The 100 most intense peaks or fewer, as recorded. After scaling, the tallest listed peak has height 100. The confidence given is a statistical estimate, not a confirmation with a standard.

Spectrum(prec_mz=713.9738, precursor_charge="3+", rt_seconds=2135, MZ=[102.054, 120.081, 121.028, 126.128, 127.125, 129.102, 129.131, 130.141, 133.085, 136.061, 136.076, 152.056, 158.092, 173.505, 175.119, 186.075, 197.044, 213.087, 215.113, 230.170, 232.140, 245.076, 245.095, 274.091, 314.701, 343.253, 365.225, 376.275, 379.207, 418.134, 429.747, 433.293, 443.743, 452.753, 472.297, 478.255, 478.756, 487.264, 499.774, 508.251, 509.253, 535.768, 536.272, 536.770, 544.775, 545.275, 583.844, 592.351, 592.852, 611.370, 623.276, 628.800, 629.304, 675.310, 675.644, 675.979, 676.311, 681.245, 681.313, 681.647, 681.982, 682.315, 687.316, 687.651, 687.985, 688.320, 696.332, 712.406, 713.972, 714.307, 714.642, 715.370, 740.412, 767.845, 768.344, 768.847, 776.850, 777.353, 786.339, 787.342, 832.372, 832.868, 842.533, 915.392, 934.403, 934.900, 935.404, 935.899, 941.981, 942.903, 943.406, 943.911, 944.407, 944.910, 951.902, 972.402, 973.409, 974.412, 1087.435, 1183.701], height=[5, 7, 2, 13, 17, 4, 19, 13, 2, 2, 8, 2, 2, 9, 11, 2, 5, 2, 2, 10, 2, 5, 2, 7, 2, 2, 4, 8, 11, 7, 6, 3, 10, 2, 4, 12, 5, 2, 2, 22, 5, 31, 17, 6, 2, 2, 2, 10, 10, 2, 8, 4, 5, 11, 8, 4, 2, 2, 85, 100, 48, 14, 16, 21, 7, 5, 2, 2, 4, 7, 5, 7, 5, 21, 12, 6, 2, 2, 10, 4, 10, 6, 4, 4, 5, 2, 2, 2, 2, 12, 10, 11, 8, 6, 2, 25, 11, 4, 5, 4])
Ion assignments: 681.647: p-98(3+)+i, 681.313: p-98(3+), 681.982: p-98(3+)+2i, 535.768: b7-98(2+), 972.402: y8, 508.251: y4, 767.845: b11-98(2+), 129.131: tag reporter, 127.125: tag reporter, 536.272: b7-98(2+)+i, 682.315: p-98(3+)+3i, 126.128: tag reporter, 130.141: tag reporter, 768.344: b11-98(2+)+i, 478.255: b6-98(2+), 379.207: y3, 175.119: y1, 973.409: y8+i, 786.339: y6, 230.170: cleaved tag, 443.743: b5(2+), 832.372: b12-98(2+), 623.276: y5, 136.076: imm. Y, 120.081: imm. F, 714.307: p(3+)+i, 832.868: b12-98(2+)+i, 768.847: b11-98(2+)+2i, 536.770: b7-98(2+)+2i, 102.054: imm. E, 478.756: b6-98(2+)+i, 245.076: int(DE), 1087.435: y9, 509.253: y4+i, 714.642: p(3+)+2i, 740.412: b4-17, 629.304: b9-98(2+)+i, 934.403: b14-98(2+), 713.972: p(3+), 472.297: b2, 628.800: b9-98(2+), 974.412: y8+2i, 787.342: y6+i, 611.370: b3-17, 232.140: y2, 935.899: b14-98(2+)+3i, 934.900: b14-98(2+)+i, 158.092: y1-17, 935.404: b14-98(2+)+2i, 343.253: b1, 215.113: y2-17, 314.701: b3(2+)
Assignment: (tmt)-IEREES(ph)DGEYDEFGR 99%
Precursor error: -0.0 ppm
Explained intensity: 72%
Bonds covered: 12 of 14
From protein: Zinc finger Ran-binding domain-containing protein 2 (ZRANB2, O95218)
Precursor neutral mass: 2138.900 Da
Cleavage: one end was not made by the enzyme
Order not fixed by the main ion series: G8-E9

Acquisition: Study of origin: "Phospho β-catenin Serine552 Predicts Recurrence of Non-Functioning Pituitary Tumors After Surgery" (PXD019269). organism=Homo sapiens. Sample conditions: material: pituitary tumour tissue; clinical group: non-functioning pituitary tumour; extract: TiO2 phosphopeptide enrichment; tmt channels: non-invasive/non-recurrent (126), invasive (127, 129), recurrent (130); fraction: bRPLC fraction 11. The peptides come from proteins digested with trypsin. Fragment spectra were generated by HCD and measured on LTQ Orbitrap.